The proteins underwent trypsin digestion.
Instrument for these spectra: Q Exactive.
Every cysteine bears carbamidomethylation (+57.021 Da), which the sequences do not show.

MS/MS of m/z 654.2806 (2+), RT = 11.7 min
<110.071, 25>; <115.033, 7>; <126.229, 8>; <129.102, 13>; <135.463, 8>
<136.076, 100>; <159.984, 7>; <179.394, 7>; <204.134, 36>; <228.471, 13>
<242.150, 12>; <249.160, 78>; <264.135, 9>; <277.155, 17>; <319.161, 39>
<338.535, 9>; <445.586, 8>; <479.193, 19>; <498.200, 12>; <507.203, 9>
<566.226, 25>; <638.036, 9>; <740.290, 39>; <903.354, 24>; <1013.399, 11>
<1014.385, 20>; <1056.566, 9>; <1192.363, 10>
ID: YLQYSSSCN[+0.9840]GK
Probability correct: 0.99
Lower-ranked matches: none
Chemical formula: C55H82N14O21S
Precursor mass error: -2.5 ppm
Bonds covered: 7 of 10
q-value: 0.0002
Precursor neutral mass: 1306.547 Da
Assigned peaks:
129.102,y1-H2O
136.076,Imm-Y
204.134,y2
242.150,int. LQ
249.160,a2
277.155,b2
319.161,y3
479.193,y4
507.203,y9-H2O 2+
566.226,y5
740.290,y7
903.354,y8
1013.399,y9-H2O
1014.385,y9-NH3